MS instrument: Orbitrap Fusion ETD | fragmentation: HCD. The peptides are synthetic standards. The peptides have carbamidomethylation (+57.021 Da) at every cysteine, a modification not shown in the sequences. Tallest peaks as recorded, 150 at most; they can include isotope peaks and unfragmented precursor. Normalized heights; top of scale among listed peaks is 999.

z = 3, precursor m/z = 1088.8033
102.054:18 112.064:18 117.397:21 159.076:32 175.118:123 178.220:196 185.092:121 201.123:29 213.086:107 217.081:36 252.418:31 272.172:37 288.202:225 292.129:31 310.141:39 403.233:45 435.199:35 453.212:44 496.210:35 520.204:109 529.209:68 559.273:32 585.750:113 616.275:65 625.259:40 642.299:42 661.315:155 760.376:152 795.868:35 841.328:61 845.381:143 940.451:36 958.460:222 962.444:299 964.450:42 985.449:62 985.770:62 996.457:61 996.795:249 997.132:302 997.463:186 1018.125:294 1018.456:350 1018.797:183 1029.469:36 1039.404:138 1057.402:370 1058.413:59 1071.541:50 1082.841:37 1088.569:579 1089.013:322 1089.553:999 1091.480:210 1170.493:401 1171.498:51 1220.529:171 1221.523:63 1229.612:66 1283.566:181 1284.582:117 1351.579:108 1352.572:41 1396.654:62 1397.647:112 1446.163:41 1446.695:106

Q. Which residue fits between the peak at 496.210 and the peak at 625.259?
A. The peaks are 129.049 apart, matching glutamate (E) with residue mass 129.043.

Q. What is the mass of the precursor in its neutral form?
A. 3263.388 Da, from (m/z − 1.00728) × 3.

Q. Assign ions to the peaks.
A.
1170.49,b11
1057.40,b10
962.44,y8
288.20,y2
1091.48,y9
1283.57,b12
1220.53,y10
661.32,y5
760.38,y6
1039.40,b10-H2O
175.12,y1
1284.58,b12 isotope
585.75,b11++
520.20,b10-H2O++
1351.58,y11
529.21,b10++
1221.52,y10 isotope
1396.65,b13
841.33,b8
1058.41,b10 isotope
1171.50,b11 isotope
403.23,y3
642.30,b12++
1352.57,y11 isotope
625.26,b6
217.08,internal-ES
496.21,b5
159.08,internal-AS
201.12,internal-IS
102.05,imm. E

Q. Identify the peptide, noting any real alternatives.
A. AASHEESESEILISADDEMEESDVEEDLR
Probability: 0.99